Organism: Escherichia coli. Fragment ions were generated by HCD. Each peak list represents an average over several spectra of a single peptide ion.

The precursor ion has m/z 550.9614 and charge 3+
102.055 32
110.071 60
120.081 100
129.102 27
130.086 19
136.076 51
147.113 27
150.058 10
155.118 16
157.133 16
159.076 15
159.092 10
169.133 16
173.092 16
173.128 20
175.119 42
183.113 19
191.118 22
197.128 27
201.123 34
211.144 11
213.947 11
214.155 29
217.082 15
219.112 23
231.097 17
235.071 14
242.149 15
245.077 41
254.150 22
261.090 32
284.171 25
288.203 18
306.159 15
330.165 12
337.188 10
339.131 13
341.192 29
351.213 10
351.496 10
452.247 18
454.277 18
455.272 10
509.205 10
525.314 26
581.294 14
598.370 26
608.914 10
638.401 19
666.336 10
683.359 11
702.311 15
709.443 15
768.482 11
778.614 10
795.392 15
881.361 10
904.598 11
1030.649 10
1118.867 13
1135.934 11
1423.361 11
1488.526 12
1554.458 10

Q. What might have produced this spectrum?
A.
  QLLDEVDEALALGHK | 99%

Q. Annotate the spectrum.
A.
102.055	E immonium
110.071	H immonium
129.102	y1-H2O
130.086	y1-NH3
147.113	y1
214.155	a2
242.149	b2
284.171	y2
341.192	y3
452.247	b4-H2O
454.277	y4
455.272	y4 M+1
525.314	y5
581.294	b5-H2O
638.401	y6
795.392	b7-H2O

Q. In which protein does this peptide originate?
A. 5-methyltetrahydropteroyltriglutamate--homocysteine methyltransferase (metE, P25665), residues 142 to 156.

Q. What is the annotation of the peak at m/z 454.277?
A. m/z 454.277, ion y4, the last 4 residues (LGHK), charge 1+.

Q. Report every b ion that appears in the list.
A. b2.